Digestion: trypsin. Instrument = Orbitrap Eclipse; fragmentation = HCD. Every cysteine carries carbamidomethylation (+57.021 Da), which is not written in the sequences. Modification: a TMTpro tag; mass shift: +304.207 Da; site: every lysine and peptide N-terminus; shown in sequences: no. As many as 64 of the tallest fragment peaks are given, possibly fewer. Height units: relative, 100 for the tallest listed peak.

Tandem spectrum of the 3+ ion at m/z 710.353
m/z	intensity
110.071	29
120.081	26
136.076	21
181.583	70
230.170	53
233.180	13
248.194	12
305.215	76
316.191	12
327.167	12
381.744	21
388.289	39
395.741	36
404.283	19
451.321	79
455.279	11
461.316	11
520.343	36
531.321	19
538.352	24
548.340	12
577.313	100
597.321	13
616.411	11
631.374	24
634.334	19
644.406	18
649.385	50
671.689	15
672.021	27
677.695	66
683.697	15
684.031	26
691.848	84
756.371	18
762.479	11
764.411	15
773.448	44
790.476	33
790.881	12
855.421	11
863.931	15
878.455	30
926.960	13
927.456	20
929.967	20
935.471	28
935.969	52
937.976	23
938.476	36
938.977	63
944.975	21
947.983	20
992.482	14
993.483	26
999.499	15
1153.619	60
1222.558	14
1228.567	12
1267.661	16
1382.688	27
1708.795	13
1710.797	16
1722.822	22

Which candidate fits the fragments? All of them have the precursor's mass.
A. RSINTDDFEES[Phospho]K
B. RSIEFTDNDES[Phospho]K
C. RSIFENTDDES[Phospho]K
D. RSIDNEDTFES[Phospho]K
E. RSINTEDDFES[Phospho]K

B

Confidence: 99%
Assignments:
577.313  b7²⁺
691.848  b9²⁺
451.321  y1
305.215  tag ion
677.695  precursor-H3PO4³⁺
1153.619  b7
649.385  y3-H3PO4
773.448  b4-NH3
395.741  b4²⁺
790.476  b4
878.455  y5-H3PO4
1382.688  b9
120.081  imm F
993.483  y6-H3PO4
634.334  b8²⁺
531.321  b2-NH3
644.406  b3-NH3
756.371  b10²⁺
1267.661  b8
764.411  y4-H3PO4
790.881  b11-H3PO4²⁺
762.479  a4
461.316  b1